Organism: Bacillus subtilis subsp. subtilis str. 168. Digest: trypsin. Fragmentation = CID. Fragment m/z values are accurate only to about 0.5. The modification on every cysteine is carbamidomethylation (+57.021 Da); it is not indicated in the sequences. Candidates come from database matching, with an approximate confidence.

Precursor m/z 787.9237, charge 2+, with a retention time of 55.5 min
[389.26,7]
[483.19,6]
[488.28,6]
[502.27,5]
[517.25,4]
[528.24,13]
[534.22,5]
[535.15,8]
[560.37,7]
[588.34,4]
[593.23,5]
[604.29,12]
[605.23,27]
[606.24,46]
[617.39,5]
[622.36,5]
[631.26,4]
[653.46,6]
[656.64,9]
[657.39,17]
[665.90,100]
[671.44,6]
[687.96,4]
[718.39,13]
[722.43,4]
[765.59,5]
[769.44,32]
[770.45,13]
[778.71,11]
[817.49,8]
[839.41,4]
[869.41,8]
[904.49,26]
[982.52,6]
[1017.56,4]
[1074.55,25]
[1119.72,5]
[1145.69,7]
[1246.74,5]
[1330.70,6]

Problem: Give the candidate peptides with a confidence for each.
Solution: LSQTAGLSVTEVNQK (very strong, 99%)

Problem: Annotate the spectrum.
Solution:
ion	m/z
y(3)	389.26
y(4)	488.28
y(5)	617.39
y(6)	718.39
y(7)	817.49
y(8)	904.49
y(9)	1017.56
y(10)	1074.55
y(11)	1145.69
y(12)	1246.74
y(13)++	687.96
b(7)	671.44
y(14)-H2O++	722.43
b(5)-H2O	483.19
b(7)-H2O	653.46
b(9)-H2O	839.41
prec-H2O++	778.71

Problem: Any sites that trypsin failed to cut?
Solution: No missed sites.

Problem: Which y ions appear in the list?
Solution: y3, y4, y5, y6, y7, y8, y9, y10, y11, y12 and y13.

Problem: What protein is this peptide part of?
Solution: Beta-N-acetylglucosaminidase (lytD, P39848), residues 709 to 723.